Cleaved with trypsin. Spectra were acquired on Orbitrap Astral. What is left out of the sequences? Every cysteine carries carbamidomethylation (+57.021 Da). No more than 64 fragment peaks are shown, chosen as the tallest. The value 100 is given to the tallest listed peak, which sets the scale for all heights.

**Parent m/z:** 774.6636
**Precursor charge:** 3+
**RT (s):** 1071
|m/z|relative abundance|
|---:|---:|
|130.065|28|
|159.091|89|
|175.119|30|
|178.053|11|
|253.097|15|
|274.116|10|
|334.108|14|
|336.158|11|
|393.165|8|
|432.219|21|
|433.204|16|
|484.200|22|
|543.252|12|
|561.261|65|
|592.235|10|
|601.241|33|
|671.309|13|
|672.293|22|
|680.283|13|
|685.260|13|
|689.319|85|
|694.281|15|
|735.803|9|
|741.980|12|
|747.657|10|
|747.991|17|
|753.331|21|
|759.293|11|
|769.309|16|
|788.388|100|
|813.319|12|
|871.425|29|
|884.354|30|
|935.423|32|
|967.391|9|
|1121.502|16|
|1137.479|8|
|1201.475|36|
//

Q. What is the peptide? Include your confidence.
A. M(+15.99)GEVHDGAATTDWM(+15.99)VQEQER, probability 99%

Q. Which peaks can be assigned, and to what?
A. 159.091 -> Imm-W; 175.119 -> y1; 334.108 -> b3; 336.158 -> y5-H2O 2+; 432.219 -> y3; 484.200 -> b10-H2O 2+; 543.252 -> y4-H2O; 561.261 -> y4; 592.235 -> b12-H2O 2+; 601.241 -> b12 2+; 671.309 -> y5-H2O; 672.293 -> y5-NH3; 685.260 -> b6; 689.319 -> y5; 694.281 -> b13 2+; 753.331 -> prec-CH4SO 3+; 788.388 -> y6; 813.319 -> b8; 871.425 -> y7-CH4SO; 884.354 -> b9; 935.423 -> y7; 967.391 -> b10-H2O; 1121.502 -> y8; 1137.479 -> b12-CH4SO; 1201.475 -> b12

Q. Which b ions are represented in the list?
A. b3, b6, b8, b9, b12 and b13.

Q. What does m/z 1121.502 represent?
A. The peak at m/z 1121.502 is assigned to y8, which represents the last 8 residues (WMVQEQER), charge 1+.

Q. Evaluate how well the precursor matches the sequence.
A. The error is 0.0 ppm, given a calculated m/z of 774.6636.